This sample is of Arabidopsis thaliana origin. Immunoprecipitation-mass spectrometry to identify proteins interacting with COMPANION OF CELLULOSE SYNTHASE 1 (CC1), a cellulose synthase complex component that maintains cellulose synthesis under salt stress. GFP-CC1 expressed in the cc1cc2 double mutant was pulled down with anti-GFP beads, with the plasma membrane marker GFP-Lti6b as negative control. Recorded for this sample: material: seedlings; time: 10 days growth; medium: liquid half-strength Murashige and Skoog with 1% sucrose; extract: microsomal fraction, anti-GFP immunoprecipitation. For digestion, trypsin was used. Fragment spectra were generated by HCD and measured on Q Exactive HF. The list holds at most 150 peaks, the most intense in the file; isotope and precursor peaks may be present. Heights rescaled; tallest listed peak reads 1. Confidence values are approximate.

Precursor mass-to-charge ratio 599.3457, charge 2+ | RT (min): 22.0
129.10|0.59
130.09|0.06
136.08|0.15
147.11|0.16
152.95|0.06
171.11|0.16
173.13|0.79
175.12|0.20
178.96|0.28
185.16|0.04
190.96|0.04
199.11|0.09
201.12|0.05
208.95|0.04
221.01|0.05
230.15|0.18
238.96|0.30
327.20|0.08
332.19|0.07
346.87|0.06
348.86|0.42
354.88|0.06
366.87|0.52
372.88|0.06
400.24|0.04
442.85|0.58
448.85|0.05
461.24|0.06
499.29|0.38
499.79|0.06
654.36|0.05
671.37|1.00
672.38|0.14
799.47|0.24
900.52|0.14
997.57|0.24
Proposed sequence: SLPTKPIEGQK - 0.99
Modified residues: none | Molecular formula: C53H92N14O17 | Calculated mass: 1196.6765 Da | Precursor mass error: +0.3 ppm | Share of listed intensity explained: 61% | Order not fixed by the main ion series: S1-L2, P6-I7, G9-Q10
Ions assigned: 671.37 -> y6, 173.13 -> a2, 129.10 -> y1-H2O, 499.29 -> y9++, 997.57 -> y9, 799.47 -> y7, 230.15 -> int TK, 171.11 -> int PT-CO, 147.11 -> y1, 672.38 -> y6 13C, 900.52 -> y8, 199.11 -> int PT, 327.20 -> int PTK, 332.19 -> y3, 461.24 -> y4, 499.79 -> y9++ 13C, 130.09 -> y1-NH3, 201.12 -> b2, 654.36 -> y6-NH3, 400.24 -> y7++